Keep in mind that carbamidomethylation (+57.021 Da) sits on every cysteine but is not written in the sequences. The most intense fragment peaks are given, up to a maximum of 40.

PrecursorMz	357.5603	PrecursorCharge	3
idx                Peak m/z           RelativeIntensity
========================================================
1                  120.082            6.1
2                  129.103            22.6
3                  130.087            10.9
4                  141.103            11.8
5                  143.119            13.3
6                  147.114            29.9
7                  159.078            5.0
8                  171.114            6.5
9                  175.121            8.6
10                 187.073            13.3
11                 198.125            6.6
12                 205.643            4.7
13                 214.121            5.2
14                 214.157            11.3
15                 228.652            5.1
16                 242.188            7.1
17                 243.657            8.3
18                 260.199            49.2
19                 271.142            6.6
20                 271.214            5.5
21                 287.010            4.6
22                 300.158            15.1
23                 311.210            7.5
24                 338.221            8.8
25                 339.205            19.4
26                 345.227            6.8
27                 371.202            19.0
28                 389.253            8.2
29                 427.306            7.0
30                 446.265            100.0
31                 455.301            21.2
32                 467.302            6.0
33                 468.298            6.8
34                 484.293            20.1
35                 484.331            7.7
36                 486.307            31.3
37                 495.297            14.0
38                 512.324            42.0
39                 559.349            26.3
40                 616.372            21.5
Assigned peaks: y1 +K 147.11, y2 +I 260.20, y4 +GE 446.27, y5 +I 559.35, y6 +G 616.37, b2 +KI 242.19, b4 +NV 455.30, b5 +G 512.32, y1-H2O 129.10, y1-NH3 130.09, b3-H2O 338.22, b3-NH3 339.21, b5-NH3 495.30, a4 427.31, a5 484.33, internal GI-CO 143.12, internal GE-CO 159.08, internal GI 171.11, internal GE 187.07, internal NV 214.12, internal NVG 271.14, internal IGE 300.16
Possible identities: {"KINVGIGEIK": "99%"}
PTMs: none; Chemical formula: C48H87N13O14; Precursor error: +8.9 ppm; Matched intensity: 72%; Bonds covered: 6 of 9; Protein match: Protein wntless homolog (WLS, Q5T9L3); Position in protein: 208-217; Taxon: Homo sapiens; Precursor neutral mass: 1069.659 Da; Residues the ladder does not order: K1-I2, N3-V4, G7-E8

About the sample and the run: The sample was obtained from Homo sapiens. Proteins were proteolysed with trypsin. For these spectra the fragmentation method was HCD.